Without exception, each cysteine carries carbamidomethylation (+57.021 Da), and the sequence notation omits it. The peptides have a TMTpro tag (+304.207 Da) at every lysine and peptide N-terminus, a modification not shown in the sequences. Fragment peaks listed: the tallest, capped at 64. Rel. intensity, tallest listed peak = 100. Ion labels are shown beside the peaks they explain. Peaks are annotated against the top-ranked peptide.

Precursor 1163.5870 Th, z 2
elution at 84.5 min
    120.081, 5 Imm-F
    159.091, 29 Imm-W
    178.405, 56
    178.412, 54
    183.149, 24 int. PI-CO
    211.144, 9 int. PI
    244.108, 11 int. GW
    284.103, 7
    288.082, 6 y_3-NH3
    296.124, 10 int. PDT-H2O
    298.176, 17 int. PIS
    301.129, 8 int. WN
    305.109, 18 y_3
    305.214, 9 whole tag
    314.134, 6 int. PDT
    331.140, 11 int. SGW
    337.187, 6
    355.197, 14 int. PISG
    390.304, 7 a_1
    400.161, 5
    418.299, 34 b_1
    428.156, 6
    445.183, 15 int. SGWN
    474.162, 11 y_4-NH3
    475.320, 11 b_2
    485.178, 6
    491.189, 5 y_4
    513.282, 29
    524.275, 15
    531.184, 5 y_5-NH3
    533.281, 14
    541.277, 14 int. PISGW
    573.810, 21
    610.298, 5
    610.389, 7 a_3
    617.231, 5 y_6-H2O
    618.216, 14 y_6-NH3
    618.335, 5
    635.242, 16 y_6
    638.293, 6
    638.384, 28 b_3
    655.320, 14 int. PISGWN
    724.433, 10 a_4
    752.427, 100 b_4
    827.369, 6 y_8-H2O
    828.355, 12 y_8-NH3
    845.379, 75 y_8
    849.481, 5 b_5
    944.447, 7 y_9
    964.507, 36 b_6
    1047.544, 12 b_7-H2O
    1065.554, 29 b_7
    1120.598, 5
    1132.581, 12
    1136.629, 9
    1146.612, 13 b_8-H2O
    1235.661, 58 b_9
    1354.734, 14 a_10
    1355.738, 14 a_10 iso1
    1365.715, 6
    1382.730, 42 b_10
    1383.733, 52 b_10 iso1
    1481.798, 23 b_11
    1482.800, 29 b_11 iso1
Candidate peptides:
1) IGYNPDTVAFVPISGWNGD: 0.99
Elemental formula: C101[13C]7H157N23[15N]2O32
Calculated mass: 2325.1602 Da
Precursor mass error: -0.3 ppm
Bonds covered: 13 of 18
Observed mass: 2325.159 Da

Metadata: The sample is from Homo sapiens. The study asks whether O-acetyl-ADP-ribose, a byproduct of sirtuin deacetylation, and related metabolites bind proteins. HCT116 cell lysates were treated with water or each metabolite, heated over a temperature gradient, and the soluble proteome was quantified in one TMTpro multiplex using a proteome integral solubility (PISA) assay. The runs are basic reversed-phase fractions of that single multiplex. The sample: strain: HCT116; material: cell lysate; extract: soluble fraction after 48-58 °C heat gradient; multiplexed treatments: water control, O-acetyl-ADP-ribose, ADP-ribose, nicotinamide, NAD, AMP (1 mM each). Proteolysis: trypsin. Run on Orbitrap Fusion Lumos, fragmented with HCD.